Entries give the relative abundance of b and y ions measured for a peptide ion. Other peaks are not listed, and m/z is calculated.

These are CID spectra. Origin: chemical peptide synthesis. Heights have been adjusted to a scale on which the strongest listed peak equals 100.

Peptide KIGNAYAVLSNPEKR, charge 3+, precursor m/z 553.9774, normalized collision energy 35
175.119 2 y1
242.186 1 b2
303.214 5 y2
322.180 2 y5++
422.238 2 y7++
471.772 1 y8++
507.291 1 y9++
509.290 1 b10++
529.309 4 y4
643.352 3 y5
679.359 1 b13++
681.362 1 y12++
709.873 23 y13++
718.388 2 b7
730.384 5 y6
743.407 3 b14++
766.415 100 y14++
817.457 3 b8
843.468 2 y7

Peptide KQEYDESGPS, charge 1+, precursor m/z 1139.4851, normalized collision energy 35
386.203 3 b3
549.267 9 b4
591.226 4 y6
664.294 47 b5
754.289 10 y7
793.336 59 b6
880.368 69 b7
937.390 100 b8
1011.390 32 y9
1034.443 14 b9

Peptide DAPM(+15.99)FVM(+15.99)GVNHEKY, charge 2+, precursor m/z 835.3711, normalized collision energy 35
310.176 3 y2
439.219 3 y3
576.278 4 y4
578.228 2 b5
620.295 9 y10++
677.296 4 b6
680.787 1 b12++
690.321 11 y5
742.339 100 y12++
744.834 16 b13++
777.858 33 y13++
789.389 1 y6
824.332 2 b7
846.410 7 y7
980.422 5 b9
993.446 13 y8
1092.514 7 y9
1094.464 1 b10
1231.523 3 b11
1239.583 6 y10
1360.566 5 b12

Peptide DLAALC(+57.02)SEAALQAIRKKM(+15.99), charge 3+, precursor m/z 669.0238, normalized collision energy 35
229.118 10 b2
300.155 13 b3
371.193 9 b4
484.277 7 b5
502.308 2 y8++
537.826 2 y9++
573.345 3 y10++
637.866 5 y11++
644.307 3 b6
681.382 15 y12++
761.397 70 y13++
762.465 18 y6
817.939 74 y14++
853.458 79 y15++
856.462 1 b16++
888.977 100 y16++
890.524 11 y7
920.509 2 b17++

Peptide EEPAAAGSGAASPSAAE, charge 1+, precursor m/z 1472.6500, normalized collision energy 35
474.219 9 y5
561.251 8 y6
632.289 3 y7
703.326 2 y8
713.310 2 b8
760.347 10 y9
770.332 3 b9
841.369 15 b10
847.379 5 y10
904.401 21 y11
912.406 27 b11
975.438 17 y12
999.438 70 b12
1046.475 11 y13
1096.491 2 b13
1183.523 7 b14
1214.565 100 y15
1254.560 30 b15
1325.597 45 b16

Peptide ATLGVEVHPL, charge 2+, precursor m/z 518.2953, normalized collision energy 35
173.092 7 b2
229.155 24 y2
286.176 3 b3
297.666 2 y5++
343.198 12 b4
347.200 6 y6++
366.214 28 y3
375.711 1 y7++
432.253 97 y8++
442.266 39 b5
452.748 26 b9++
465.282 36 y4
482.777 11 y9++
571.309 12 b6
594.325 100 y5
670.377 23 b7
693.393 34 y6
750.414 91 y7
807.436 27 b8
863.499 35 y8
904.489 4 b9

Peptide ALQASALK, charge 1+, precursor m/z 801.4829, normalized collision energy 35
260.197 6 y2
313.187 29 b3
331.234 27 y3
384.224 33 b4
418.266 59 y4
471.256 27 b5
489.303 56 y5
542.293 100 b6
617.362 33 y6
655.377 76 b7
730.446 8 y7

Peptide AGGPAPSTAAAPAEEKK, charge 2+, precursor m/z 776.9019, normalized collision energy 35
275.208 5 y2
283.140 6 b4
354.177 20 b5
404.250 4 y3
451.230 4 b6
508.275 3 y10++
533.293 5 y4
538.262 3 b7
551.791 2 y11++
600.317 46 y12++
604.330 5 y5
635.836 2 y13++
639.310 6 b8
684.362 31 y14++
701.383 67 y6
703.849 12 b16++
710.347 6 b9
712.873 65 y15++
741.383 20 y16++
781.384 2 b10
843.457 27 y8
852.421 26 b11
914.494 21 y9
1015.542 17 y10
1020.511 4 b13
1102.574 11 y11
1149.553 9 b14
1199.627 100 y12
1270.664 3 y13
1278.596 12 b15
1406.691 4 b16

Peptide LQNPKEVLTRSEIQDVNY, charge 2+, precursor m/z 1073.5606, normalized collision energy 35
356.193 4 b3
453.246 1 b4
512.295 1 b9++
581.341 2 b5
590.346 1 b10++
638.278 5 y5
669.338 1 y11++
698.383 10 b12++
710.383 3 b6
718.873 3 y12++
751.362 3 y6
754.925 7 b13++
809.452 11 b7
818.954 19 b14++
847.441 10 y14++
876.468 100 b15++
895.968 15 y15++
922.536 8 b8
926.002 84 b16++
952.989 16 y16++
967.437 5 y8
983.024 89 b17++
1017.019 4 y17++
1023.583 10 b9
1123.538 8 y9
1179.684 13 b10
1224.585 19 y10
1266.716 5 b11
1337.670 17 y11
1395.759 22 b12
1436.738 11 y12
1508.843 36 b13
1565.781 10 y13
1636.902 6 b14
1693.875 1 y14
1751.929 2 b15
1790.928 12 y15
1904.971 4 y16

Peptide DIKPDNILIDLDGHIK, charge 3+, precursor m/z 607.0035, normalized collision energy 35
199.132 2 y3++
227.642 3 y4++
229.118 5 b2
260.197 3 y2
341.698 3 y6++
342.172 5 b6++
357.213 2 b3
397.256 3 y3
398.714 6 b7++
399.211 7 y7++
454.277 13 y4
455.256 10 b8++
455.753 22 y8++
511.798 4 b9++
512.295 14 y9++
568.837 54 y10++
569.304 40 y5
625.853 2 b11++
682.388 24 y6
683.336 33 b6
731.899 64 y13++
780.407 15 b14++
796.420 100 b7
797.415 90 y7
836.949 17 b15++
852.488 1 y15++
909.504 30 b8
910.499 71 y8
1022.588 2 b9
1023.583 12 y9
1137.615 5 b10

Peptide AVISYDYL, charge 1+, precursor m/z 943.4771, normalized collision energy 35
284.197 3 b3
295.165 3 y2
371.229 5 b4
410.192 4 y3
534.292 8 b5
573.255 6 y4
649.319 53 b6
660.288 31 y5
773.372 33 y6
812.383 100 b7

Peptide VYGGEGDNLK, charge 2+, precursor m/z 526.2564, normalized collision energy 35
260.197 1 y2
263.139 24 b2
320.160 3 b3
374.240 2 y3
377.182 1 b4
476.722 15 y9++
489.267 2 y4
506.225 4 b5
546.288 10 y5
675.331 3 y6
732.352 6 y7
789.374 100 y8
905.400 1 b9
952.437 6 y9

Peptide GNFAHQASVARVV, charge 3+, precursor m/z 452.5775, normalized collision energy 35
172.072 19 b2
187.132 2 y3++
272.184 17 y5++
315.700 15 y6++
319.140 15 b3
351.219 2 y7++
363.670 12 b7++
373.256 12 y3
390.177 25 b4
407.186 31 b8++
415.248 2 y8++
444.293 92 y4
483.778 17 y9++
492.238 6 b10++
519.296 69 y10++
527.236 2 b5
543.361 48 y5
570.289 6 b11++
592.830 100 y11++
619.823 19 b12++
630.393 31 y6
655.295 2 b6
726.332 8 b7
813.364 6 b8